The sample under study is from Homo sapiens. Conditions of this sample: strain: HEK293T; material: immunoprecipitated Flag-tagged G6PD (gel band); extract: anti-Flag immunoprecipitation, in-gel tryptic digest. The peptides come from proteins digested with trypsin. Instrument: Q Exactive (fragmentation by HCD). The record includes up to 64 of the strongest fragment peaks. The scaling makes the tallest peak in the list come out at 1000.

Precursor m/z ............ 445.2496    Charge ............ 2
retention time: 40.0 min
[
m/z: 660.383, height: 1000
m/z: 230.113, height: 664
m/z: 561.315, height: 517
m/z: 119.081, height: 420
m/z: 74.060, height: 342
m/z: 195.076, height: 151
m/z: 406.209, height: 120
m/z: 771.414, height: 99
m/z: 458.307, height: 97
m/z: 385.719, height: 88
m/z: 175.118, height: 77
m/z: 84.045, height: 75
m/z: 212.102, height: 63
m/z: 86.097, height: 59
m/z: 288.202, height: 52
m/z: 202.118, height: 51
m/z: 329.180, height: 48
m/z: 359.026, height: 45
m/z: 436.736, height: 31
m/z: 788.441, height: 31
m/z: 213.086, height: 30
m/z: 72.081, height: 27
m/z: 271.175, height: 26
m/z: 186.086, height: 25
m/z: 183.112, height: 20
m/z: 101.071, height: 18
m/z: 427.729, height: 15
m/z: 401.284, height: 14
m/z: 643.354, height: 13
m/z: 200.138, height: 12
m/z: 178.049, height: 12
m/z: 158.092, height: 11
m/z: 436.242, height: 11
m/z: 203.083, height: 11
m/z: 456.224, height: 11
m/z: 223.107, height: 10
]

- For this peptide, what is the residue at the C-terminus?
  R, arginine.

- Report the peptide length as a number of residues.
  Number of residues: 8.

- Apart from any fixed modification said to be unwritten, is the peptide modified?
  The answer is no.

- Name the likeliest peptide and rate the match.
    TQVCGILR | secure, 99%

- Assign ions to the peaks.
  imm V	72.081
a1+	74.060
imm Q-NH3	84.045
imm L/I	86.097
imm Q	101.071
y1-NH3+	158.092
y1+	175.118
a2+	202.118
internal-VC	203.083
b2-H2O+	212.102
b2-NH3+	213.086
b2+	230.113
y2-NH3+	271.175
y2+	288.202
b3+	329.180
y3+	401.284
p-H2O++	436.242
p-NH3++	436.736
y4+	458.307
y5+	561.315
y6-NH3+	643.354
y6+	660.383
y7-NH3+	771.414
y7+	788.441

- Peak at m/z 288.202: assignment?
  m/z 288.202, ion y2+, the last 2 residues (LR), charge 1+.

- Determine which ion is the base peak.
  The identity of the m/z 660.383 peak is y6+: the last 6 residues (VCGILR), charge 1+.

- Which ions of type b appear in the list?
  b2 and b3.

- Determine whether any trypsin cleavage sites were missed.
  There are none.